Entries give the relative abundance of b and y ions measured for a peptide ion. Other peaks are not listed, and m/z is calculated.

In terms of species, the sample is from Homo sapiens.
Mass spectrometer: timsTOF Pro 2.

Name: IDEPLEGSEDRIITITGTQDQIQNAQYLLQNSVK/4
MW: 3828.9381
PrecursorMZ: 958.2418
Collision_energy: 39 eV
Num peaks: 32
246.181 363 y2
333.213 433 y3
358.161 307 b3
447.256 412 y4
455.214 524 b4
546.806 461 y9++
568.298 286 b5
575.315 503 y5
677.828 349 b12++
688.399 461 y6
697.340 182 b6
703.375 747 y12++
734.370 810 b13++
759.917 510 y13++
784.894 154 b14++
801.483 999 y7
841.394 468 b8
841.436 405 b15++
964.546 461 y8
996.013 161 y17++
1035.023 349 b19++
1092.537 531 b20++
1092.605 419 y9
1156.566 566 b21++
1163.642 321 y10
1182.114 77 y21++
1213.108 412 b22++
1277.685 412 y11
1354.649 328 b12
1405.743 63 y12
1515.239 580 b27++
1568.780 182 b14

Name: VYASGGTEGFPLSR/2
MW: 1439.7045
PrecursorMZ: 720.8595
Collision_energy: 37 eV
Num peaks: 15
263.139 999 b2
334.176 280 b3
421.208 449 b4
472.288 463 y4
619.356 251 y5
676.378 478 y6
765.341 256 b8
805.420 125 y7
906.468 212 y8
963.489 323 y9
1020.511 179 y10
1107.543 169 y11
1178.580 526 y12
1179.568 261 b12
1341.643 285 y13

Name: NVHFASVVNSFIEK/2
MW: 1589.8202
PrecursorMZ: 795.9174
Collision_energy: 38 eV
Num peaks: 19
276.155 402 y2
351.178 597 b3
498.246 999 b4
536.308 311 y4
569.283 597 b5
623.340 305 y5
656.315 221 b6
737.383 506 y6
755.383 467 b7
836.451 246 y7
854.452 58 b8
935.520 65 y8
1022.552 519 y9
1055.527 350 b10
1093.589 350 y10
1202.595 402 b11
1240.657 545 y11
1377.716 493 y12
1444.722 117 b13

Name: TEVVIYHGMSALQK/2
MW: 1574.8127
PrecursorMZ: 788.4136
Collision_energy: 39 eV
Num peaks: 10
330.166 878 b3
388.255 999 y3
429.234 670 b4
542.318 637 b5
705.382 384 b6
734.387 395 y7
871.445 373 y8
1034.509 340 y9
1147.593 406 y10
1188.572 637 b11